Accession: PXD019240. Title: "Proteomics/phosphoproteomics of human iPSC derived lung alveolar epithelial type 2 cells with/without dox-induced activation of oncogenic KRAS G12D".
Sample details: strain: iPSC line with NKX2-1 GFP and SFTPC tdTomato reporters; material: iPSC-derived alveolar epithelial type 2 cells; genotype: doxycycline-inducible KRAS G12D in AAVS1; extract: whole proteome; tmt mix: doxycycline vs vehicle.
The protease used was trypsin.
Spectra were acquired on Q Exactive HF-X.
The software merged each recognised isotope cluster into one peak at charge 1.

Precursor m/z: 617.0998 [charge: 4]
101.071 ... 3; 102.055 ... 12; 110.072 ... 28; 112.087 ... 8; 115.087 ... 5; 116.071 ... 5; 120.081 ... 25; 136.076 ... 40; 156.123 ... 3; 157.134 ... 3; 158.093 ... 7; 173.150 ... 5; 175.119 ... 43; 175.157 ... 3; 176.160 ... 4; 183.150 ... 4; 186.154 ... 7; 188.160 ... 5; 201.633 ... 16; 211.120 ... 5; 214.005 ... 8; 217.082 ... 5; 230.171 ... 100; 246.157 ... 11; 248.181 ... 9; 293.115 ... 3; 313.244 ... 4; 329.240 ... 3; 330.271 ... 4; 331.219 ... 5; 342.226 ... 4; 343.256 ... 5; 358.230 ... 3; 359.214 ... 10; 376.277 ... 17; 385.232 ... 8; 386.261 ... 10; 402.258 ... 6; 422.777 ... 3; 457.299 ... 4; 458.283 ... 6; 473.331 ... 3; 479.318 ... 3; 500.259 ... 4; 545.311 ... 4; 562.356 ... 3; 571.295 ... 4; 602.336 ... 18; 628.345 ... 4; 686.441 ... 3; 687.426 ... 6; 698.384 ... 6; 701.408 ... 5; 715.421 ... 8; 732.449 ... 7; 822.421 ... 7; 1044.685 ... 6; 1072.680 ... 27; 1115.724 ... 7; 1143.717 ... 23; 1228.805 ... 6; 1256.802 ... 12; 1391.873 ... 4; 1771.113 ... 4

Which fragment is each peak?
ion	m/z
y1	175.119
y2	331.219
y3	402.258
y3^2	201.633
y6	701.408
b1	359.214
b2	458.283
b3	545.311
b4	602.336
b5	715.421
b6	1072.680
b7	1143.717
b8	1256.802
y1-17	158.093
y3-17	385.232
y4-17	500.259
y5-17	571.295
a5	687.426
a6	1044.685
a7	1115.724
a8	1228.805
imm(E)	102.055
imm(R-17)	112.087
imm(Y)	136.076
intact tag	230.171

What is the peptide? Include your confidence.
{"[TMT6plex]-EVSGIK[TMT6plex]ALYESELADARR": 0.99}

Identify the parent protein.
Lamin-B2 (LMNB2, Q03252), residues 88 to 105.

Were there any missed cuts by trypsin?
Yes, 2: after K6 and R17.